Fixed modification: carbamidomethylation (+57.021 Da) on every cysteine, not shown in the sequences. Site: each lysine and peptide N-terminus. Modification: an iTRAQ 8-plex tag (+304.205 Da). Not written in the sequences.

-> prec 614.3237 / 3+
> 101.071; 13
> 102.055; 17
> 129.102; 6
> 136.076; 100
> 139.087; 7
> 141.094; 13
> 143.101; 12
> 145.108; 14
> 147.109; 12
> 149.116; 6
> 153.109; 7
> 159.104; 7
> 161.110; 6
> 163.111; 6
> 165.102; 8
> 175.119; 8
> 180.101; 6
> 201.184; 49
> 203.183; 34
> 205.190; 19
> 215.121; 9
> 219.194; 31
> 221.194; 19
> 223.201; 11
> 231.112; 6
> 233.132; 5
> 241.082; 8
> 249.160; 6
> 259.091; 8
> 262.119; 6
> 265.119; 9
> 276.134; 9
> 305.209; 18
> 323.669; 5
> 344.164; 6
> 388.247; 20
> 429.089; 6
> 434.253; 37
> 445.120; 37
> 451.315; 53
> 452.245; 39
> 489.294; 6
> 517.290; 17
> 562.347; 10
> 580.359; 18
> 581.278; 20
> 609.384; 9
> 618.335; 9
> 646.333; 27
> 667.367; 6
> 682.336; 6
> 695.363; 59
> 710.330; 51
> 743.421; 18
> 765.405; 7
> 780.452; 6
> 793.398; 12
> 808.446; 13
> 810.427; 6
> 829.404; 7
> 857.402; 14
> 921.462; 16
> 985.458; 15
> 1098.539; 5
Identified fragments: 101.07 = imm. Q, 102.06 = imm. E, 136.08 = imm. Y, 305.21 = intact tag, 451.32 = y1, 452.25 = b1, 517.29 = b2-CH4SO, 562.35 = y2-H2O, 580.36 = y2, 646.33 = b3-CH4SO, 682.34 = a3, 695.36 = y8^2, 710.33 = b3, 743.42 = y3, 793.40 = b4-CH4SO, 829.40 = a4, 857.40 = b4, 921.46 = b5-CH4SO, 985.46 = b5, 1098.54 = b6
Putative IDs: {"M[Oxidation]EEFQIYEK": "confident"}
Molecular formula: C69[13C]14H129N17[15N]2O25S; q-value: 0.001; From protein: Guanine nucleotide exchange factor DBS (Mcf2l, Q63406); Residues: 719-727; Residues whose order the peaks leave open: none

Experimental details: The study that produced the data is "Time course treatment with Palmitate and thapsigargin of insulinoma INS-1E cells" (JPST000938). This sample is of Rattus rattus origin. The sample: material: INS-1E insulinoma cells; strain: INS-1E. The proteins were cleaved with trypsin. Peptides were fragmented with HCD and the spectra were recorded on LTQ Orbitrap Velos.